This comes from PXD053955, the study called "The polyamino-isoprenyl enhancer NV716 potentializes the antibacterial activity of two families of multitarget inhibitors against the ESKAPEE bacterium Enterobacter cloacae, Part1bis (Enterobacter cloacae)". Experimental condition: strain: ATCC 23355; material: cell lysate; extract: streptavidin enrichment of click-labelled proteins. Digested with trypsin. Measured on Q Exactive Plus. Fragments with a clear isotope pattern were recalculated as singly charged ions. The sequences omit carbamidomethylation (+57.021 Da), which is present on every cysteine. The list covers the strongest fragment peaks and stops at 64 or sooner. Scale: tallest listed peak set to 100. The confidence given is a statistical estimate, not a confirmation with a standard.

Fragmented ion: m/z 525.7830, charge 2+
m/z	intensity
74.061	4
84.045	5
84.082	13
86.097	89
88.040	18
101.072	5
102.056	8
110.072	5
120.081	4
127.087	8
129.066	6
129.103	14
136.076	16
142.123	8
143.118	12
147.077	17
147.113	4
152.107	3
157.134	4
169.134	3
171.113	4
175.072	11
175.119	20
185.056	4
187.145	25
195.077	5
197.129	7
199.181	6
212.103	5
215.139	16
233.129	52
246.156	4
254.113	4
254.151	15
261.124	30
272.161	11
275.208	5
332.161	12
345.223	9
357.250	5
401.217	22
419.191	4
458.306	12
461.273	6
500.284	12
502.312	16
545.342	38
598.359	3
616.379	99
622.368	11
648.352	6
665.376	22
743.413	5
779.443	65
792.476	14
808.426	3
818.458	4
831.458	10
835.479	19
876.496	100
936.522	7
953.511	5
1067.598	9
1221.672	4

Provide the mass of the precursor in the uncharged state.
Mass (neutral) 1049.551 Da, computed as (m/z − 1.00728) × 2.

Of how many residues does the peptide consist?
Its length is 10 residues.

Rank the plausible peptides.
SSPYASLVAR
ID confidence: 0.99

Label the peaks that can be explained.
86.10 -> L/I immonium, 136.08 -> Y immonium, 143.12 -> internal VA-CO, 147.08 -> a2+, 171.11 -> internal VA, 175.07 -> b2+, 175.12 -> y1+, 233.13 -> internal PY-CO, 246.16 -> y2+, 254.11 -> b3-H2O+, 254.15 -> internal ASL-H2O, 261.12 -> internal PY, 272.16 -> internal ASL, 332.16 -> internal PYA, 345.22 -> y3+, 419.19 -> internal SPYA, 458.31 -> y4+, 545.34 -> y5+, 616.38 -> y6+, 779.44 -> y7+, 876.50 -> y8+